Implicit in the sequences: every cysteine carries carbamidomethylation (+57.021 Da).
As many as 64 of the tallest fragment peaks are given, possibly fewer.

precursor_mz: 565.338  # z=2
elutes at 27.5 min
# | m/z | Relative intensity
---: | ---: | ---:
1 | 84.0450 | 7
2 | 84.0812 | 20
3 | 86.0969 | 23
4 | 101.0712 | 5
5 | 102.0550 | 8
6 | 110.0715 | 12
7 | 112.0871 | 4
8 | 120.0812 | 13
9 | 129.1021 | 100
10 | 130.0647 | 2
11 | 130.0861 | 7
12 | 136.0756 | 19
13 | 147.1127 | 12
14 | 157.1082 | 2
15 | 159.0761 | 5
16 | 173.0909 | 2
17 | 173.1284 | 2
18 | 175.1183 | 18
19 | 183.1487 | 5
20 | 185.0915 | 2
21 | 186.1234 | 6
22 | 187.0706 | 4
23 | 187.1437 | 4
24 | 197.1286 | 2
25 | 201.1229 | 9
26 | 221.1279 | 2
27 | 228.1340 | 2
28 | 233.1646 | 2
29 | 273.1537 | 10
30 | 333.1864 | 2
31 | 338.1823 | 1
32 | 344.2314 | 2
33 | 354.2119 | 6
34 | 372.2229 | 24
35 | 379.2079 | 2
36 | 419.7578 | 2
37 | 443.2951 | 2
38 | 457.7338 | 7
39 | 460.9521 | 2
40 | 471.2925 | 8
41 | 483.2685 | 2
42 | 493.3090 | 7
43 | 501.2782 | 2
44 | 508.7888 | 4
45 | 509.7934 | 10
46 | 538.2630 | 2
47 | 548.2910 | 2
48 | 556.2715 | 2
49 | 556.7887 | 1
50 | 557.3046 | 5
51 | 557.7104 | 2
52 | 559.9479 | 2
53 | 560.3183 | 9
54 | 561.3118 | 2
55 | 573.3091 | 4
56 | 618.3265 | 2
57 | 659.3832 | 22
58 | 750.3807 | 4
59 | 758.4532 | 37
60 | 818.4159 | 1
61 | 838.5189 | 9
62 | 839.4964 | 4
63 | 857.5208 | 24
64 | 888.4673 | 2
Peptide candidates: {"SGKVVVNLTGR": "99%"}
Elemental formula: C48H88N16O15; Calculated monoisotopic mass: 1128.6615 Da; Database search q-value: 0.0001; Organism: Nasonia vitripennis; Order not shown by the fragments: S1-G2, N7-L8, T9-G10
Fragment matches: y1 175.1183, y3 333.1864, y5 560.3183, y6 659.3832, y7 758.4532, y8 857.5208, y9++ 493.3090, b3 273.1537, b4 372.2229, b5 471.2925, y1-H2O 157.1082, y8-H2O 839.4964, b4-H2O 354.2119, a4 344.2314, a5 443.2951, Imm-K-NH3 84.0812, Imm-L/I 86.0969, Imm-R-NH3 112.0871

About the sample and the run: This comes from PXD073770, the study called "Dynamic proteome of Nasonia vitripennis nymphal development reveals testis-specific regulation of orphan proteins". The sample was prepared from Nasonia vitripennis. Protease: trypsin. What were the spectra measured on? Q Exactive HF.